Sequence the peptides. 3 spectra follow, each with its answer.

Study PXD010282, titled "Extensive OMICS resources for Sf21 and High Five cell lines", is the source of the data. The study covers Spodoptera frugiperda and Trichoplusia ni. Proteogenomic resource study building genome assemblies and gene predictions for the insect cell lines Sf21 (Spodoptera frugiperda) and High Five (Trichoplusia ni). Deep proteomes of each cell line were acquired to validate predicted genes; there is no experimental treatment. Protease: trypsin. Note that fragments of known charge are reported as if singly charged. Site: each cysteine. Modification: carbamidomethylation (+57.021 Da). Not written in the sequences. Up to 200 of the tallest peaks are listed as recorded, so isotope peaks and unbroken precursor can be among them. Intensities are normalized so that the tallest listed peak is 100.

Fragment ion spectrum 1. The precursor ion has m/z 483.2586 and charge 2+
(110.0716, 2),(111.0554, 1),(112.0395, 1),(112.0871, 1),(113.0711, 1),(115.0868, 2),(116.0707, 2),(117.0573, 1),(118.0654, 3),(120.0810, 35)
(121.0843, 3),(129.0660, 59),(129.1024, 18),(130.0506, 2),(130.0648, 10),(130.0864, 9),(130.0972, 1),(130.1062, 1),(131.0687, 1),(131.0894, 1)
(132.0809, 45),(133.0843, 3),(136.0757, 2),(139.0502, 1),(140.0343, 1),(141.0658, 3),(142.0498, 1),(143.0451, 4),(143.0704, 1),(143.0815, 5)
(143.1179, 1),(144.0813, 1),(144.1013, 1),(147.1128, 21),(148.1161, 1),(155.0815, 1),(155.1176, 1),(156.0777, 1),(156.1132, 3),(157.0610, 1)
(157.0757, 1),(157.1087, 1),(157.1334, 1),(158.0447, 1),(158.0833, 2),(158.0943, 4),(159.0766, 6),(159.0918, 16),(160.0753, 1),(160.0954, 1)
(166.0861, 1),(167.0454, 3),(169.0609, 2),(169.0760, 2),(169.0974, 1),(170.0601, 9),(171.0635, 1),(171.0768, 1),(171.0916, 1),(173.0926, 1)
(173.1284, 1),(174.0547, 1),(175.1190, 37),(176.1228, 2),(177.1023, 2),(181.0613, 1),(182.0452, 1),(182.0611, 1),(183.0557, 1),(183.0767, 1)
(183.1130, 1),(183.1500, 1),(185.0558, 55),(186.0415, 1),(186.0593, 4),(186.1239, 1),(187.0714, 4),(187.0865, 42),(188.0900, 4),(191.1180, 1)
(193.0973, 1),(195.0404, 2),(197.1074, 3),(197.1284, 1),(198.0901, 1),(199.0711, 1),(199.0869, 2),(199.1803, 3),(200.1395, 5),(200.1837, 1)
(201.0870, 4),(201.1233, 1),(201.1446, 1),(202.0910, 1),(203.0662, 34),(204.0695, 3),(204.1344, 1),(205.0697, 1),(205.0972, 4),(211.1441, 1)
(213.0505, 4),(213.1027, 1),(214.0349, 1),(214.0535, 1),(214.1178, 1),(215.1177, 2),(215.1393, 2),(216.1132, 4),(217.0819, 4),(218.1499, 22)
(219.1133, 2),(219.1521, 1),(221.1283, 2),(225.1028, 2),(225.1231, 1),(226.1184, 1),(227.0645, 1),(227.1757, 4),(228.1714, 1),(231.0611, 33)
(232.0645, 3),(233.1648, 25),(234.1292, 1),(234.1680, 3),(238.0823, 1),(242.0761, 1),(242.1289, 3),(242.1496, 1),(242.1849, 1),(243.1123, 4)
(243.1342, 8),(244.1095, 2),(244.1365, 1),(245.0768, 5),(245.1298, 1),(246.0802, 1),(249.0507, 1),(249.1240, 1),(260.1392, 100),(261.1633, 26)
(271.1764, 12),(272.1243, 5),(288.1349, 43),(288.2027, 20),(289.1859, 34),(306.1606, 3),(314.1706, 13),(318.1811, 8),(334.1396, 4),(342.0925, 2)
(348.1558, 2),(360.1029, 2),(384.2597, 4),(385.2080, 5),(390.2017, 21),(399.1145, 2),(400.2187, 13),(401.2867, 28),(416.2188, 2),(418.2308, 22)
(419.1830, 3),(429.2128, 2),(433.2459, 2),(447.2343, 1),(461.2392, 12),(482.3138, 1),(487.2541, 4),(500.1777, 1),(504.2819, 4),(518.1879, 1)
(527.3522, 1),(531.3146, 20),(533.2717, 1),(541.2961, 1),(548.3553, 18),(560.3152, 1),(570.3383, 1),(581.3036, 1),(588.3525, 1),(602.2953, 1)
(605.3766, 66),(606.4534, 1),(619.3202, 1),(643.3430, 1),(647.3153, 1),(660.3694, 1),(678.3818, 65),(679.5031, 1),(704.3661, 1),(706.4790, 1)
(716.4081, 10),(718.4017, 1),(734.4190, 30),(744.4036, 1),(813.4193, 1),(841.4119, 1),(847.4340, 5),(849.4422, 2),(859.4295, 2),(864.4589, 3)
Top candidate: TWFLEAAK - near certain, 99%
Interpreted peaks: immonium F = 120.0810, immonium F iso1 = 121.0843, y_1-H2O = 129.1024, y_1-NH3 = 130.0864, y_1 = 147.1128, y_1 iso1 = 148.1161, immonium W = 159.0918, immonium W iso1 = 160.0954, y_2-H2O = 200.1395, y_2-NH3 = 201.1233, y_2 = 218.1499, y_2 iso1 = 219.1521, a_2 = 260.1392, y_3-H2O = 271.1764, internal-EAA = 272.1243, b_2 = 288.1349, y_3 = 289.1859, internal-LEA = 314.1706, internal-LEAA = 385.2080, internal-FLE = 390.2017, y_4-H2O = 400.2187, y_4 = 418.2308, internal-FLEA = 461.2392, y_5 = 531.3146, y_6-H2O = 660.3694, y_6 = 678.3818, y_7-NH3 = 847.4340, y_7 = 864.4589

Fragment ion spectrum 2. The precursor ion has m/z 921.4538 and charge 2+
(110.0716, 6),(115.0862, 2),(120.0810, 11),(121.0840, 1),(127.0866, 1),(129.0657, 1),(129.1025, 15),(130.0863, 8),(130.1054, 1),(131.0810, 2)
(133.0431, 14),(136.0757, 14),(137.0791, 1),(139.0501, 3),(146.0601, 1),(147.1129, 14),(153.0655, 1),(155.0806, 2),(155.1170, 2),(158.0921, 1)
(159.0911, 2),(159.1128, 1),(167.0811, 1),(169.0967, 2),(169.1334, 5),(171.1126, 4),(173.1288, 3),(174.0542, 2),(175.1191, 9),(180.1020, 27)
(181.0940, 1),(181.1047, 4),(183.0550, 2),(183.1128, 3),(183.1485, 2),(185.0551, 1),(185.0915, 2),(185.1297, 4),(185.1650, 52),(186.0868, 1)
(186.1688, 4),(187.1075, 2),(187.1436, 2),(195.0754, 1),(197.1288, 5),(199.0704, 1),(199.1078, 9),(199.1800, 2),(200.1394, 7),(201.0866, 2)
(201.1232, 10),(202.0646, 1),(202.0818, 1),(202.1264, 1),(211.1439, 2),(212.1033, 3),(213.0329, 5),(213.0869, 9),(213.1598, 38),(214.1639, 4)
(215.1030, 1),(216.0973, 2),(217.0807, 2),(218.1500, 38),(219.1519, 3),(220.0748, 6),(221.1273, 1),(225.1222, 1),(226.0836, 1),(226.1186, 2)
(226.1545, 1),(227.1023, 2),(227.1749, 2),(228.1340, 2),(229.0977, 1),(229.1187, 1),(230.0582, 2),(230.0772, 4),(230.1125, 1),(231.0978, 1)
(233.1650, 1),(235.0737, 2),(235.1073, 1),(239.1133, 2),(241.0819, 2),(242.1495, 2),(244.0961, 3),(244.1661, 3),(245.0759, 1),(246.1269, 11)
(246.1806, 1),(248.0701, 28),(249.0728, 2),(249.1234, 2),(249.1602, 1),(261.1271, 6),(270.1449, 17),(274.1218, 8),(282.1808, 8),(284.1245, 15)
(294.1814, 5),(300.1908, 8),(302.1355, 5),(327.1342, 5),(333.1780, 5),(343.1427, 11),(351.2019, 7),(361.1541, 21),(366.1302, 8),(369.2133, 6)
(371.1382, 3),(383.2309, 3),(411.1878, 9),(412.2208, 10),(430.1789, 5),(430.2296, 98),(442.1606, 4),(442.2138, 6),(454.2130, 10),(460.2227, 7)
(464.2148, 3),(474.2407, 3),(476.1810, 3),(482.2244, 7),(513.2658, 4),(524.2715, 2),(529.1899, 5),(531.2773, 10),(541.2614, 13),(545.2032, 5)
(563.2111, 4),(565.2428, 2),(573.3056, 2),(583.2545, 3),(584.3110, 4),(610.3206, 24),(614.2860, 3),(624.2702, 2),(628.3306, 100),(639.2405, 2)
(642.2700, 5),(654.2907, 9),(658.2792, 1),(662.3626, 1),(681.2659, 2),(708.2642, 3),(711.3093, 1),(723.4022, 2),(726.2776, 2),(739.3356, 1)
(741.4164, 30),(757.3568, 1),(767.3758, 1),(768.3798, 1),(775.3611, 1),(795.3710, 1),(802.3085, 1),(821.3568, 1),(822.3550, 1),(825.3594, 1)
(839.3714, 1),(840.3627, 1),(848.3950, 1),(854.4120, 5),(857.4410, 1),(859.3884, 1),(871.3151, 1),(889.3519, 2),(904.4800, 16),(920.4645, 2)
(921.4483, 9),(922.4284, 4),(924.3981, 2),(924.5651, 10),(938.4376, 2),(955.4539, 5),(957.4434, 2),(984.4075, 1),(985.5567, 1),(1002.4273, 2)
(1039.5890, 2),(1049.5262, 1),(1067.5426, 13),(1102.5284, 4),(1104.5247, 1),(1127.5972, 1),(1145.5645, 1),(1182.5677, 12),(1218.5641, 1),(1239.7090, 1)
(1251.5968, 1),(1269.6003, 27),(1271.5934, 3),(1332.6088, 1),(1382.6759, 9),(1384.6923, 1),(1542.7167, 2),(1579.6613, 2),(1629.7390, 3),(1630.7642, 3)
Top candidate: VLSCLSDYYLPTPDAK - near certain, 99%
Interpreted peaks: y_1-H2O = 129.1025, y_1-NH3 = 130.0863, y_1-H2O iso1 = 130.1054, immonium C(cam) = 133.0431, immonium Y = 136.0757, immonium Y iso1 = 137.0791, y_1 = 147.1129, internal-PT-CO = 171.1126, internal-LP-CO = 183.1485, internal-PD-CO = 185.0915, a_2 = 185.1650, a_2 iso1 = 186.1688, internal-PT = 199.1078, y_2-H2O = 200.1394, y_2-NH3 = 201.1232, y_2-NH3 iso1 = 202.1264, internal-LP = 211.1439, internal-PD = 213.0869, b_2 = 213.1598, b_2 iso1 = 214.1639, y_2 = 218.1500, y_2 iso1 = 219.1519, internal-SC-CO = 220.0748, internal-SC-H2O = 230.0582, internal-CL-CO = 246.1269, internal-SC = 248.0701, internal-SC iso1 = 249.0728, internal-CL = 274.1218, b_3-H2O = 282.1808, internal-PDA = 284.1245, b_3 = 300.1908, internal-YY = 327.1342, y_3 = 333.1780, internal-LSC-H2O = 343.1427, internal-LSC = 361.1541, internal-SDY = 366.1302, internal-PTPD = 411.1878, y_4-H2O = 412.2208, y_4 = 430.2296, internal-DYY = 442.1606, b_4-H2O = 442.2138, b_4 = 460.2227, internal-LSCL = 474.2407, internal-CLSD = 476.1810, internal-PTPDA = 482.2244, y_5-H2O = 513.2658, internal-SDYY = 529.1899, y_5 = 531.2773, b_5 = 573.3056, y_6-H2O = 610.3206, y_6 = 628.3306, y_7-H2O = 723.4022, y_7 = 741.4164, b_7-H2O = 757.3568, b_7 = 775.3611, y_8 = 904.4800, precursor 2+ = 921.4483, b_8 = 938.4376, y_9-H2O = 1049.5262, y_9 = 1067.5426, y_10 = 1182.5677, y_11-H2O = 1251.5968, y_11 = 1269.6003, y_12 = 1382.6759, y_13 = 1542.7167, y_14 = 1629.7390

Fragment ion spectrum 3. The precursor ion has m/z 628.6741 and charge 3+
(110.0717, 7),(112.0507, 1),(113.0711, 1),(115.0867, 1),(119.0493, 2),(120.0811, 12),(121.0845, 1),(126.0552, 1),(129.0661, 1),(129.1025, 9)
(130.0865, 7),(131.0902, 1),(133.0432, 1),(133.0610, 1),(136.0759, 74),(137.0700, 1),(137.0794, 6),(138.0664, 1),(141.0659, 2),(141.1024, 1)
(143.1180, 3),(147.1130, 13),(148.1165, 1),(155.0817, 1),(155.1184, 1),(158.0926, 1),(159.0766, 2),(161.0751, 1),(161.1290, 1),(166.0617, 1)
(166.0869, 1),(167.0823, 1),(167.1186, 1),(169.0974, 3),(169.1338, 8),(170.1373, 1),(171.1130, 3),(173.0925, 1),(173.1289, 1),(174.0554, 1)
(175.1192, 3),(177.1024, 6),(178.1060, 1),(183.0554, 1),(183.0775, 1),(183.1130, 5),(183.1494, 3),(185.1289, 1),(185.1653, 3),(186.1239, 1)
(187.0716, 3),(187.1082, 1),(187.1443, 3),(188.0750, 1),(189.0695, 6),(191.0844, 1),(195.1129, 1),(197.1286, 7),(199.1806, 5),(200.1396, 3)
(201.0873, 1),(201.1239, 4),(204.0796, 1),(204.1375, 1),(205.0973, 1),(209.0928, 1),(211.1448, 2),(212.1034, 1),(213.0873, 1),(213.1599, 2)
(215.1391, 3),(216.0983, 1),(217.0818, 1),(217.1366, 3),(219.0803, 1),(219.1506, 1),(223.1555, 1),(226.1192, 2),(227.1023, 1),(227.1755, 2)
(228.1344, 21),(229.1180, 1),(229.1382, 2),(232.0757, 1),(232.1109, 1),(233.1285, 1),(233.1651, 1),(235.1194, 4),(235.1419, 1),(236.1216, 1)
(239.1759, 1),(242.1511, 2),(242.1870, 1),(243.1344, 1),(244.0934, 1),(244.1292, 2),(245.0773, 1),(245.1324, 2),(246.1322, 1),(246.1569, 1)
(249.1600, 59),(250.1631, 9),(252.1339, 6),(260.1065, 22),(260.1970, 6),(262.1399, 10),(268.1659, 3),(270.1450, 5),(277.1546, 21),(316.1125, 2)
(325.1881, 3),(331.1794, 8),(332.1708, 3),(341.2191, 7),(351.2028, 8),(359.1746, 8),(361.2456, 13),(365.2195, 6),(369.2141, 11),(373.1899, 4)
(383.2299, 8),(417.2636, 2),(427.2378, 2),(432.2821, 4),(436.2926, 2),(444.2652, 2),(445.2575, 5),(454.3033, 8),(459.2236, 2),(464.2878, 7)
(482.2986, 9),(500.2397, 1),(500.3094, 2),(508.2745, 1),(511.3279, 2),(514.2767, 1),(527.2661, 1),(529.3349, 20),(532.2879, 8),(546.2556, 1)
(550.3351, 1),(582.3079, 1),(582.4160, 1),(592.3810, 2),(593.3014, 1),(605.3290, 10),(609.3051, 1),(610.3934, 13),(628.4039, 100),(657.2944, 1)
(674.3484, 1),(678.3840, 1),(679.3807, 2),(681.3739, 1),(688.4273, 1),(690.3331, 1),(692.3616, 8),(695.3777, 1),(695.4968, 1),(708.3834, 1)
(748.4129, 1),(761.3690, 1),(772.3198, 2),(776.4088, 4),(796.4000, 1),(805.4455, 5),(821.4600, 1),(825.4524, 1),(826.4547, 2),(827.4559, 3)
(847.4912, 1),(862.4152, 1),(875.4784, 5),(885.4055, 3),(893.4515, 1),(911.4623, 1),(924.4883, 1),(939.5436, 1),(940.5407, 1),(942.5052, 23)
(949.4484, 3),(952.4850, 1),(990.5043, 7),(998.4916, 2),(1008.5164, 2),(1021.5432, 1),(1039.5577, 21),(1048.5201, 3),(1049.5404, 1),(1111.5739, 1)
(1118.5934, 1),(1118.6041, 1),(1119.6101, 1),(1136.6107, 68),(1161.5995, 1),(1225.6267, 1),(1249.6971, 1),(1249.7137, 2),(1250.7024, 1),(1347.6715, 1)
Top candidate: YLMGAVLPPHLSPFVDK - near certain, 99%
Interpreted peaks: immonium H = 110.0717, immonium F = 120.0811, immonium F iso1 = 121.0845, internal-GA = 129.0661, y_1-H2O = 129.1025, y_1-NH3 = 130.0865, y_1-NH3 iso1 = 131.0902, immonium Y = 136.0759, immonium Y iso1 = 137.0794, internal-AV-CO = 143.1180, y_1 = 147.1130, y_1 iso1 = 148.1165, internal-MG-CO = 161.0751, internal-PP-CO = 167.1186, internal-AV = 171.1130, internal-LS-CO = 173.1289, internal-LS-H2O = 183.1130, internal-LP-CO = 183.1494, internal-VL-CO = 185.1653, internal-MG = 189.0695, internal-PP = 195.1129, internal-LS = 201.1239, internal-LP = 211.1448, internal-VL = 213.1599, internal-LM-CO = 217.1366, internal-GAV = 228.1344, internal-GAV iso1 = 229.1382, internal-PH = 235.1194, internal-PH iso1 = 236.1216, y_2-H2O = 244.1292, internal-LM = 245.1324, y_4-NH3 2+ = 246.1322, a_2 = 249.1600, a_2 iso1 = 250.1631, internal-MGA = 260.1065, y_2 = 262.1399, b_2 = 277.1546, internal-PPH = 332.1708, internal-GAVL = 341.2191, internal-MGAV = 359.1746, internal-LMGA = 373.1899, internal-LPPH = 445.2575, internal-PFVD = 459.2236, y_4 = 508.2745, internal-PPHLS = 532.2879, y_5 = 605.3290, y_6-H2O = 674.3484, y_6 = 692.3616, b_7 = 748.4129, y_7 = 805.4455, b_8-H2O = 827.4559, b_9 = 942.5052, y_9-H2O = 1021.5432, y_9 = 1039.5577, y_10-H2O = 1118.6041, y_10-H2O iso1 = 1119.6101, y_10 = 1136.6107, y_11 = 1249.6971, y_11 iso1 = 1250.7024